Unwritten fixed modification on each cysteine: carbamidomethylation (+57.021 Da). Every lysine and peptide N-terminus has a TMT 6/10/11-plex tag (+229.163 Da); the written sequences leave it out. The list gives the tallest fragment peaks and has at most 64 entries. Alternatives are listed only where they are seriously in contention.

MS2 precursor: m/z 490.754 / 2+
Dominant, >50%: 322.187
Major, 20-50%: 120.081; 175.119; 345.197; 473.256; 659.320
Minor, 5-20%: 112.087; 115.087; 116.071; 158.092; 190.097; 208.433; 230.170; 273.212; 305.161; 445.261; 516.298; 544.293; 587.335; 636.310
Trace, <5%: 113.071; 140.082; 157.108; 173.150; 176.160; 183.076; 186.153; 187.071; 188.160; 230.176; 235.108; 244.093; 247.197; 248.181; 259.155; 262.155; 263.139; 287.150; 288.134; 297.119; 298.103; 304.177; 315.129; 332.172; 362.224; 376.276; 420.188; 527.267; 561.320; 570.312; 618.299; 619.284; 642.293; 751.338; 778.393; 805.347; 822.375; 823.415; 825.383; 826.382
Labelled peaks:
322.187 → y2
659.320 → b5
175.119 → y1
120.081 → immonium F
158.092 → y1-NH3
305.161 → y2-NH3
230.170 → tag ion
544.293 → b4
516.298 → a4
273.212 → a1
112.087 → immonium R-NH3
157.108 → y1-H2O
244.093 → internal ADG
420.188 → y3-NH3
304.177 → y2-H2O
187.071 → internal AD
Putative peptide: AADGDFR
Certainty: moderate, 75%
Not ruled out: none of these (very weak, 25%)
Measured neutral mass: 979.493 Da

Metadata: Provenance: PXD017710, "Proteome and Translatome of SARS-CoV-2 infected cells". The analysed material came from Homo sapiens. The sample: run type: fraction series; material: cells; fraction: 1. Cleavage enzyme: trypsin. Which instrument and fragmentation? Q Exactive HF and HCD.